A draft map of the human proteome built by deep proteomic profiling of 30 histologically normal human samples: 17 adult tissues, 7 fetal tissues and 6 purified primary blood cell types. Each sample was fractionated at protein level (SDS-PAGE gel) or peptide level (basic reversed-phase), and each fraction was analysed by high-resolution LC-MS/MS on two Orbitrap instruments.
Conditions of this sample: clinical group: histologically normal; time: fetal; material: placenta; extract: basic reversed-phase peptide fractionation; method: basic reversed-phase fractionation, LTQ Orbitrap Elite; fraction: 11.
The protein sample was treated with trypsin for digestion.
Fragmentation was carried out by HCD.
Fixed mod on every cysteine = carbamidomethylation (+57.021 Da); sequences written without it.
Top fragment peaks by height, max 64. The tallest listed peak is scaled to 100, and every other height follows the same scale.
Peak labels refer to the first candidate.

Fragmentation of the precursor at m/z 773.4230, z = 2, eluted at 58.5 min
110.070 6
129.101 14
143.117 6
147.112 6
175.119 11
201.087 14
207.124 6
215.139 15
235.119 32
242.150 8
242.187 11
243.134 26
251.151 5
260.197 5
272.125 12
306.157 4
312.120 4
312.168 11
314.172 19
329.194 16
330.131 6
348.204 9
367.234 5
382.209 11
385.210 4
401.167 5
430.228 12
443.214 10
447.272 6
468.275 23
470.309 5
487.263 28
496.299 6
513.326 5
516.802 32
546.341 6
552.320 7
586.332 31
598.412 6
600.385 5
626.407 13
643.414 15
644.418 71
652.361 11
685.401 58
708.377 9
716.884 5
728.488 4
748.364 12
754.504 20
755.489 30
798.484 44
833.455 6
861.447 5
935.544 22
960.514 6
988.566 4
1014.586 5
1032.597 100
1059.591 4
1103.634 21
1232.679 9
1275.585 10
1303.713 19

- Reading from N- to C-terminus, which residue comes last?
  Arginine (R).

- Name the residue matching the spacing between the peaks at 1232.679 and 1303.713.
  Spacing 71.034 -> alanine (A), residue mass 71.037.

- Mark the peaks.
  y1 +R at 175.12; y3 +PG at 329.19; y5 +GT at 487.26; y6 +V at 586.33; y7 +V at 685.40; y8 +I at 798.48; y9 +H at 935.54; y9++ at 468.28; y10 +P at 1032.60; y10++ at 516.80; y11 +A at 1103.63; y11++ at 552.32; y12 +E at 1232.68; y13 +A at 1303.71; y13++ at 652.36; y14++ +Q[+0.9840] at 716.88; b2 +LQ[+0.9840] at 243.13; b3 +A at 314.17; b4 +E at 443.21; b7 +APH at 748.36; b8 +I at 861.45; b9 +V at 960.51; b10 +V at 1059.59; y3-NH3 at 312.17; y10-H2O at 1014.59; a2 at 215.14; a8 at 833.46; internal Q[+0.9840]A at 201.09; internal PH-CO at 207.12; internal PH at 235.12; internal HI at 251.15; internal AEA at 272.13; internal APH at 306.16; internal Q[+0.9840]AE-H2O at 312.12; internal Q[+0.9840]AE at 330.13; internal PHI at 348.20; internal Q[+0.9840]AEA at 401.17; internal PHIV at 447.27; internal PHIVV at 546.34; imm(H) at 110.07

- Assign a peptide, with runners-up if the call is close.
  LQ[+0.9840]AEAPHIVVGTPGR
Conf.: firm, 99%

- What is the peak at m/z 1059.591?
  m/z 1059.591 = b10; the first 10 residues (LQAEAPHIVV), charge 1+.

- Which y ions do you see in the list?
  y1, y3, y5, y6, y7, y8, y9, y10, y11, y12, y13 and y14.

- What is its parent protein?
  Eukaryotic initiation factor 4A-II (EIF4A2, Q14240), residues 148 to 162.